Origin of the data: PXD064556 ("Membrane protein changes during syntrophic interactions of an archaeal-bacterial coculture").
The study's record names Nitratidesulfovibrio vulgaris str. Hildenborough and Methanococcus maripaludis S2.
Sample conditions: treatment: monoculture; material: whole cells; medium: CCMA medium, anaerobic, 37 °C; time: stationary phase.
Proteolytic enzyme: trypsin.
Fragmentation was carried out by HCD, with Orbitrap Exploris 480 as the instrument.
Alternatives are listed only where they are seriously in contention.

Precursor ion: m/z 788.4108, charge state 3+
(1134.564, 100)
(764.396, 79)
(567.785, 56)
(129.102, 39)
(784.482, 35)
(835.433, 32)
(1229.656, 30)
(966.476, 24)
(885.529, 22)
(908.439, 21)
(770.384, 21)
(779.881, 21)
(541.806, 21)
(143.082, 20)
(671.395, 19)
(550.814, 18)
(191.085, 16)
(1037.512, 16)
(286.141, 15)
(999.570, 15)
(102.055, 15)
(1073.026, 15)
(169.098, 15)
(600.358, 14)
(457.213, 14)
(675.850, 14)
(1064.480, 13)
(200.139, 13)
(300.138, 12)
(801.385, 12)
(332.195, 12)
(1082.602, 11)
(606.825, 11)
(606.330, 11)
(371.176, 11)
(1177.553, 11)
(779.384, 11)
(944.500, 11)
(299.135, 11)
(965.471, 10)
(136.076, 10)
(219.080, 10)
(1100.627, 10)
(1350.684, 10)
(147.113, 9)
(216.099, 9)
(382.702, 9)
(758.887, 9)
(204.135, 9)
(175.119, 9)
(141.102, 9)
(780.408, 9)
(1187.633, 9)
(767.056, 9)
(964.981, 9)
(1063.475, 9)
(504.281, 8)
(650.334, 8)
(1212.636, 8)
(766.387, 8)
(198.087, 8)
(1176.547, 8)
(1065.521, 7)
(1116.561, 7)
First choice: KGMIGIAITNTEPAMAPYGGKDK (very high, 99%)
Formula: C103H171N27O32S2
Calculated monoisotopic mass: 2362.2025 Da
Precursor error: +3.4 ppm
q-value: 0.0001
Source protein: L-sulfolactate dehydrogenase/(S)-hydroxyglutaric acid dehydrogenase (comC, Q6LY58)
Species: Methanococcus maripaludis
Residues whose order the peaks leave open: K1-I6, P17-Y18, G19-D22
Interpreted peaks: {"E immonium": 102.055, "y(1)-H2O": 129.102, "Y immonium": 136.076, "y(1)": 147.113, "b(2)-NH3": 169.098, "int TN-H2O": 198.087, "int TN": 216.099, "b(3)-NH3": 300.138, "int PAMA": 371.176, "y(7)^2+": 382.702, "y(5)": 504.281, "b(11)-H2O^2+": 541.806, "b(11)^2+": 550.814, "y(11)^2+": 567.785, "b(6)": 600.358, "b(12)-H2O^2+": 606.330, "b(12)-NH3^2+": 606.825, "b(7)": 671.395, "y(7)": 764.396, "b(8)": 784.482, "y(8)": 835.433, "b(9)": 885.529, "y(9)": 966.476, "b(10)": 999.570, "y(10)": 1037.512, "b(11)-H2O": 1082.602, "b(11)": 1100.627, "y(11)-H2O": 1116.561, "y(11)": 1134.564, "b(12)-NH3": 1212.636, "b(12)": 1229.656}